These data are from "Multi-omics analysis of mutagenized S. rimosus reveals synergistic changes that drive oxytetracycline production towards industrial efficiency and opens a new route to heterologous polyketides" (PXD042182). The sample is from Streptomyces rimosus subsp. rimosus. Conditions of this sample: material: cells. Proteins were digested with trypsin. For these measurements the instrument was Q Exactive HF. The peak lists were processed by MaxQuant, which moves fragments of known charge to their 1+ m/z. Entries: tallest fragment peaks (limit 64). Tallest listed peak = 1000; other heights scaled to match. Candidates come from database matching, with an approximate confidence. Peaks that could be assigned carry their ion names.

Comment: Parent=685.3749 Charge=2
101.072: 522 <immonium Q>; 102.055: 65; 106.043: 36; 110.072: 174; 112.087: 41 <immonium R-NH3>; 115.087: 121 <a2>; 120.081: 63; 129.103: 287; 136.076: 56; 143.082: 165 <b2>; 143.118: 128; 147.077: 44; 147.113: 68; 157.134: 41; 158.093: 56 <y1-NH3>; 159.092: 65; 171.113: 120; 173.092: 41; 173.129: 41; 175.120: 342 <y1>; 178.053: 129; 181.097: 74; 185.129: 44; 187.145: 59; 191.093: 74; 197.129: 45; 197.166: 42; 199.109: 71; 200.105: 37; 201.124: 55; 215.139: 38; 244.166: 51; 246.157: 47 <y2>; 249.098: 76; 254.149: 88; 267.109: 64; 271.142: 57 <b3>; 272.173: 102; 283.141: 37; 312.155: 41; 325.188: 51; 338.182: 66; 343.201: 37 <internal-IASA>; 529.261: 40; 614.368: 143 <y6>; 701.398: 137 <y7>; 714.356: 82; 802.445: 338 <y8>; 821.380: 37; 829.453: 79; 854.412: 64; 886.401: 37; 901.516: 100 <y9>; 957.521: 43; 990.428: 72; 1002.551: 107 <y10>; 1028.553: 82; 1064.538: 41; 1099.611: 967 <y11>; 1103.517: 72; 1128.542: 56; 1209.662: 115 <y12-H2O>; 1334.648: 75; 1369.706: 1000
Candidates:
  AAQPTVTSPIASAR [99%]
Matched intensity: 44%
Cleavages seen: 9 of 13
Precursor neutral mass: 1368.735 Da
Residues the ladder does not order: P9-S12